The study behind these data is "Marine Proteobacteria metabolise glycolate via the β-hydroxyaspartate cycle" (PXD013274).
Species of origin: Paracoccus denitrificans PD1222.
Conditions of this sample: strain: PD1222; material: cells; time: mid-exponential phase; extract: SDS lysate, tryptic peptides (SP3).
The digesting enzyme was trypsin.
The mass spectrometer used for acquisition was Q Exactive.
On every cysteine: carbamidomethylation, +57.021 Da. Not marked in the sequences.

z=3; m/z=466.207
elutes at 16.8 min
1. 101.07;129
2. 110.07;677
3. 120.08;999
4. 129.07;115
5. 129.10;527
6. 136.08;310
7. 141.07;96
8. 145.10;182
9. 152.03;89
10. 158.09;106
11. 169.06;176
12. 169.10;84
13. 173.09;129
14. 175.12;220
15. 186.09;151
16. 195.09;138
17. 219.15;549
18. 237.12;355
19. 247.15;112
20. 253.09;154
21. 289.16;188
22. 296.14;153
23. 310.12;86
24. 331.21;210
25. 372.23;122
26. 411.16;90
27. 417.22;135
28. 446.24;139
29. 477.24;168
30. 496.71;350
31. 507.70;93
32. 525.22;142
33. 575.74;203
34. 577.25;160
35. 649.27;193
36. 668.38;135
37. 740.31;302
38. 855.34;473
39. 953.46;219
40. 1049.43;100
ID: VFTGHDYCQGGR
Confidence in the match: 99%
Matched intensity: 68%
Fragment ions: {"101.07": "imm. Q", "110.07": "imm. H", "120.08": "imm. F", "136.08": "imm. Y", "158.09": "y1-NH3", "175.12": "y1", "186.09": "int QG", "195.09": "int GH", "219.15": "a2", "247.15": "b2", "253.09": "int HD", "289.16": "y3", "296.14": "int TGH", "310.12": "int GHD", "411.16": "int TGHD", "417.22": "y4", "496.71": "y8²⁺", "525.22": "y9²⁺", "575.74": "y10²⁺", "577.25": "y5", "649.27": "y11²⁺", "740.31": "y6", "855.34": "y7", "1049.43": "y9"}